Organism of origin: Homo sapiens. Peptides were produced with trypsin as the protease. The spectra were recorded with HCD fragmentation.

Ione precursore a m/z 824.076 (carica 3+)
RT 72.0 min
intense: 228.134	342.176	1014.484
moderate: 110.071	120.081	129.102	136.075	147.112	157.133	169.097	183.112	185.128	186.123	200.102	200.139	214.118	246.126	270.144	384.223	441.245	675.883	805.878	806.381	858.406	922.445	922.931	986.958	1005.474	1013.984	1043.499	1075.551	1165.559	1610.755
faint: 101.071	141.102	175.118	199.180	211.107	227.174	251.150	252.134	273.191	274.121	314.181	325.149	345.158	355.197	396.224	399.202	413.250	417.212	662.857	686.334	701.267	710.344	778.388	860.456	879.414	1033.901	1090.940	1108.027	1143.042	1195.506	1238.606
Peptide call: LAAQLEQC(cam)ALQDRESAGEGLGPR as its M+1 isotope
Confidence: 90%
Chemical formula: C101H169N33O37S
Organism: Homo sapiens
Residues whose order the peaks leave open: L1-A2, A3-Q4, A9-L10, Q11-G19, L20-P22
What each peak is: 175.12 is y1, 686.33 is y13++, 778.39 is y15++, 858.41 is y16++, 922.45 is y17++, 986.96 is y18++, 1043.50 is y19++, 1143.04 is y21++, 185.13 is b2, 384.22 is b4, 1014.48 is b19++, 1005.47 is b19-H2O++, 157.13 is a2, 228.13 is int. GLG, 345.16 is int. C(cam)AL, 101.07 is immonium Q